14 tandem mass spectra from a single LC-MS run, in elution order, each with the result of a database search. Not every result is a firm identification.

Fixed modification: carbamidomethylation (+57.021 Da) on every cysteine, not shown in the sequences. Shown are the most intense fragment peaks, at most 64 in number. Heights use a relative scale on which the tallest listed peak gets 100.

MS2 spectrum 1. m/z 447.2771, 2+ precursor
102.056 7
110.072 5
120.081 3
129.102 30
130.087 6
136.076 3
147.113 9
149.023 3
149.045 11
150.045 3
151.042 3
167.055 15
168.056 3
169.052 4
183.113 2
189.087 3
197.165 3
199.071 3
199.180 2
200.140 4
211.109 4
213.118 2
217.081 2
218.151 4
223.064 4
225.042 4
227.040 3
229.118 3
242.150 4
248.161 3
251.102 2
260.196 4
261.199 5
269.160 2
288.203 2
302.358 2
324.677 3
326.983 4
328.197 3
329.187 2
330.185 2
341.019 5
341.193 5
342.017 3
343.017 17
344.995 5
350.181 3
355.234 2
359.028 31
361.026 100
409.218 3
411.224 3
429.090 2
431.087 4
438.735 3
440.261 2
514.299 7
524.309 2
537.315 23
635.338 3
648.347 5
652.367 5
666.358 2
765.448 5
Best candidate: KIQLYTK, probability 0.90
Modifications: none
Chemical formula: C42H72N10O11
Bonds covered: 6 of 6
Peak identities:
129.102,y1-H2O
130.087,y1-NH3
136.076,imm Y
147.113,y1
248.161,y2
411.224,y3
524.309,y4
635.338,y5-NH3
652.367,y5
765.448,y6

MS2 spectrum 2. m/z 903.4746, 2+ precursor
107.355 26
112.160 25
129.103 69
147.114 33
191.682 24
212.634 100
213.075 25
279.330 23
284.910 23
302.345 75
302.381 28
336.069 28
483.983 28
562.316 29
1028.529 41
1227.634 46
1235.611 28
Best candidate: KLSSYAQSHLENTSIK, probability 0.90
Modifications: none
Chemical formula: C78H128N22O27
Bonds covered: 4 of 15
Peak identities:
129.103,y1-H2O
147.114,y1
562.316,y5
1028.529,y9
1227.634,y11

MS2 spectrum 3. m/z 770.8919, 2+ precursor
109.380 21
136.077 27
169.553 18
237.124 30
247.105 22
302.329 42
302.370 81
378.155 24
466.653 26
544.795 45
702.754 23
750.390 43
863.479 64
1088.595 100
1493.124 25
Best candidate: YTTSPQLYQGLNR, probability 0.90
Modifications: none
Chemical formula: C68H105N19O22
Bonds covered: 3 of 12
Peak identities:
136.077,imm Y
237.124,a2
247.105,b2-H2O
544.795,y9++
750.390,y6
863.479,y7
1088.595,y9

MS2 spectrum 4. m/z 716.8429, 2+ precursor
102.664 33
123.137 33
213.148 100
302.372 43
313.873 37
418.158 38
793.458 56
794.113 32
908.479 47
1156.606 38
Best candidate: EM[+15.9949]FTDTGVYVVR, probability 0.90
Modifications: oxidation on M2
Chemical formula: C63H97N15O21S
Bonds covered: 3 of 11
Peak identities:
793.458,y7
908.479,y8
1156.606,y10

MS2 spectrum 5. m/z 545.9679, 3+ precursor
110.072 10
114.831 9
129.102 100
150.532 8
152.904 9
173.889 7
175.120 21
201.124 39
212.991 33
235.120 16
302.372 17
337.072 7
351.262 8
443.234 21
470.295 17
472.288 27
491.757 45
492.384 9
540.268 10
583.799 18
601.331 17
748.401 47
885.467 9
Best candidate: DLKLPSPHFEPTVR, probability 0.99
Modifications: none
Chemical formula: C75H118N20O21
Bonds covered: 7 of 13
Peak identities:
110.072,imm H
175.120,y1
201.124,a2
235.120,int(PH)
443.234,y7++
470.295,b4
472.288,y4
491.757,y8++
583.799,y10++
601.331,y5
748.401,y6
885.467,y7

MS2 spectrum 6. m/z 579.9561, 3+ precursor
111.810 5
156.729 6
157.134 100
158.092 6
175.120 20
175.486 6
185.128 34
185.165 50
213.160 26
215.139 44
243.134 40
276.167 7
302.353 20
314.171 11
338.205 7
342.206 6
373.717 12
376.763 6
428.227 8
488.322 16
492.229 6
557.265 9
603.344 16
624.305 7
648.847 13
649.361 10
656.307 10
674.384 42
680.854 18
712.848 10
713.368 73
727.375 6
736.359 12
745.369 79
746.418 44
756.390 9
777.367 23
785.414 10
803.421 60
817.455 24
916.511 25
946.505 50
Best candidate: AIEILRDEIEM[+15.9949]SM[+15.9949]R, probability 0.90
Modifications: oxidation on M11 and oxidation on M13
Chemical formula: C71H124N20O26S2
Bonds covered: 4 of 13
Peak identities:
157.134,a2
158.092,y1-NH3
175.120,y1
185.128,b2
314.171,b3
624.305,y10-CH4SO++
656.307,y10++
712.848,y11++
745.369,y12-CH4SO++
777.367,y12++

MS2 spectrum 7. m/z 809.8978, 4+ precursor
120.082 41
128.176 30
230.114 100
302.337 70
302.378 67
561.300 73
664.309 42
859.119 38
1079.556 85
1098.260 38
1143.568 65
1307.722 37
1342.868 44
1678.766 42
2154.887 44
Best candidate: TQAFM[+15.9949]DQLQEENNIRPIFIAANDEREK, probability 0.60
Peak identities:
120.082,imm F
230.114,b2
561.300,y4
1079.556,y18++
1143.568,y19++
1678.766,b14

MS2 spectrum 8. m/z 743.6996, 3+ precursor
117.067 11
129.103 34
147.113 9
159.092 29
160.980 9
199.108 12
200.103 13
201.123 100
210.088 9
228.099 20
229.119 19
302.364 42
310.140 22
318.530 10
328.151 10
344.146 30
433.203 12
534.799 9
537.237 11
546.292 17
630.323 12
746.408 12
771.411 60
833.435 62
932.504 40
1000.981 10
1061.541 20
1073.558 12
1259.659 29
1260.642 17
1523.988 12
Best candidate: DIDLAKDEEKDWPQNWVK, probability 0.60
Peak identities:
129.103,y1-H2O
147.113,y1
159.092,imm W
201.123,a2
229.119,b2
344.146,b3
771.411,y6
1000.981,y16++

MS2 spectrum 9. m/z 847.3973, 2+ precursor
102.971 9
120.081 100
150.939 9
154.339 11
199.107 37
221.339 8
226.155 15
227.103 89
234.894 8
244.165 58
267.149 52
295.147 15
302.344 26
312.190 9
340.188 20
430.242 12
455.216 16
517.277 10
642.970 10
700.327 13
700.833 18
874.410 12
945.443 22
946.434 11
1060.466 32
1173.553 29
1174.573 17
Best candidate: FFPEIDANQDSWPK, probability 0.99
Modifications: none
Chemical formula: C79H108N18O24
Bonds covered: 8 of 13
Peak identities:
120.081,imm F
199.107,int(PE-CO)
226.155,y2-H2O
227.103,int(PE)
244.165,y2
267.149,a2
295.147,b2
340.188,int(PEI)
430.242,y3
455.216,int(PEID)
517.277,y4
700.327,y12++
700.833,y12++ M+1
874.410,y7
945.443,y8
1060.466,y9
1173.553,y10

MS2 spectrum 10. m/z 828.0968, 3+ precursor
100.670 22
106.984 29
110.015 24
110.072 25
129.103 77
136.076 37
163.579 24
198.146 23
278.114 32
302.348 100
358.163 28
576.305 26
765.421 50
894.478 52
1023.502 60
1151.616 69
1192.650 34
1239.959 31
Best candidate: YNNAIHAAYTIVKEEGVSALYR, probability 0.60
Peak identities:
110.072,imm H
136.076,imm Y
278.114,b2
576.305,y10++
765.421,y7
894.478,y8
1023.502,y9
1151.616,y10

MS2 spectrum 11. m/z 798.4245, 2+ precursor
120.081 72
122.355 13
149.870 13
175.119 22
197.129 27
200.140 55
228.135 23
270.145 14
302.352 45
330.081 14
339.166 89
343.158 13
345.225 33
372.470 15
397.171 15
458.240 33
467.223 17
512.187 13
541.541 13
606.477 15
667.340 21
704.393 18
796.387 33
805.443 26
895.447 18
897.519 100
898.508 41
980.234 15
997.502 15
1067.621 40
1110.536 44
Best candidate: GDENLGLPALGVDGLR, probability 0.90
Modifications: none
Chemical formula: C68H114N20O24
Bonds covered: 5 of 15
Peak identities:
175.119,y1
345.225,y3
796.387,b8
897.519,y9
1067.621,y11

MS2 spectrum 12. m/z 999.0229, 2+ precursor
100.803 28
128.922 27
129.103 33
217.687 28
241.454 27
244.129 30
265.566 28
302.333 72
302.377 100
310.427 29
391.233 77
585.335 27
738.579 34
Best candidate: DKIDLLFEENNFKPFK, probability 0.60
Peak identities:
129.103,y1-H2O
244.129,b2
391.233,y3
585.335,b5

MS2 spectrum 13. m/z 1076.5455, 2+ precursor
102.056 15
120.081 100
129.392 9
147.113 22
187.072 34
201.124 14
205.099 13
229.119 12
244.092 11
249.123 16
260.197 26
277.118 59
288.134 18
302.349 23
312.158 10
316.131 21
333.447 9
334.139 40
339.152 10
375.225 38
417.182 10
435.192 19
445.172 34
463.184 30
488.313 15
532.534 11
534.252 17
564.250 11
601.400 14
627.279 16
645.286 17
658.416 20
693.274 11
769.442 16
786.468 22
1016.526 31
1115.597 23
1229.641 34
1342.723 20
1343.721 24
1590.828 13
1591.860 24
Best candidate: EGFEVTFLNVDDQGLIDLK, probability 0.99
Modifications: none
Chemical formula: C97H150N22O33
Bonds covered: 14 of 18
Peak identities:
102.056,a1
120.081,imm F
147.113,y1
187.072,b2
201.124,int(VT)
205.099,int(GF)
229.119,int(EV)
244.092,int(DQ)
249.123,int(TF)
260.197,y2
277.118,int(FE)
316.131,b3-H2O
334.139,b3
375.225,y3
435.192,a4
445.172,b4-H2O
463.184,b4
488.313,y4
645.286,b6-H2O
658.416,y6
769.442,y7-NH3
786.468,y7
1016.526,y9
1115.597,y10
1229.641,y11
1342.723,y12
1343.721,y12 M+1
1590.828,y14

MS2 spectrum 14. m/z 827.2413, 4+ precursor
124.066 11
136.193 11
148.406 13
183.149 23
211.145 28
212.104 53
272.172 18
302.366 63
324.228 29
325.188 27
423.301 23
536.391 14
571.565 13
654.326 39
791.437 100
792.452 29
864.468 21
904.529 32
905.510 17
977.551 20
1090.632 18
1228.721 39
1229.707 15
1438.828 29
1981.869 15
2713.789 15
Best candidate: NPNTNIPLLINQPLLVIPIPNLIGFTTIPR, probability 0.90
Modifications: none
Chemical formula: C155H257N39O40
Bonds covered: 10 of 29
Peak identities:
183.149,int(IP-CO)
211.145,int(IP)
212.104,b2
272.172,y2
324.228,int(IPL)
325.188,int(NIP)
423.301,int(PLLV)
654.326,b6
791.437,y7
864.468,b8
904.529,y8
977.551,b9
1090.632,b10
1228.721,y11
1438.828,y13

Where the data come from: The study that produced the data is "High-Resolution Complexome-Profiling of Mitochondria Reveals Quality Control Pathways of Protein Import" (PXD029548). Sample source (organism): Saccharomyces cerevisiae. Complexome profiling of yeast mitochondria: digitonin-solubilised mitochondrial protein assemblies were separated by blue native gel electrophoresis, the gel lane was cryo-sliced into 0.3 mm slices and each slice was analysed by quantitative LC-MS to build abundance-mass profiles for the mitochondrial proteome. The profiles were used to find assemblies and quality-control factors at the protein import gate. The sample: material: isolated mitochondria; extract: digitonin-solubilised protein complexes, blue native gel slice; fraction: gel slice 113. Digestion protease: trypsin. The data come from Orbitrap Exploris 480.